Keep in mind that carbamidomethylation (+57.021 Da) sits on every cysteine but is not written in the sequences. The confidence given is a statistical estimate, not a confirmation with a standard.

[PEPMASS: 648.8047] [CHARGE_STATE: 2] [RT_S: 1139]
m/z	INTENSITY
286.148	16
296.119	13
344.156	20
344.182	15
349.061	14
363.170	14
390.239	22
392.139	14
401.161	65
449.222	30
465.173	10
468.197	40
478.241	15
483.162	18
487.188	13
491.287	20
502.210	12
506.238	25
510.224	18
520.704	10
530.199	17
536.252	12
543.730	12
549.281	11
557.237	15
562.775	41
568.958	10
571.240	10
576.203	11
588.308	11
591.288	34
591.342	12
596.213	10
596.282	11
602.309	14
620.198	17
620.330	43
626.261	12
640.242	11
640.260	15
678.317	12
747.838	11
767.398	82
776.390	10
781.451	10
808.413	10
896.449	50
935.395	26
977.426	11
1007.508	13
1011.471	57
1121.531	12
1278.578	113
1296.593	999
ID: DGLDEFETSKR, probability 99%
Modified residues: none; Elemental formula: C54H85N15O22; Theoretical neutral mass: 1295.5994 Da; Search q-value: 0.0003; Neutral mass: 1295.595 Da; Termini: one end was not made by the enzyme
Peak assignments:
- 390.239: y3
- 392.139: int DEF
- 401.161: b4
- 491.287: y4
- 502.210: a5
- 506.238: y8 2+
- 530.199: b5
- 562.775: y9 2+
- 591.288: y10 2+
- 602.309: y5-H2O
- 620.330: y5
- 767.398: y6
- 896.449: y7
- 1011.471: y8
- 1296.593: precursor

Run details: Proteins were digested with trypsin.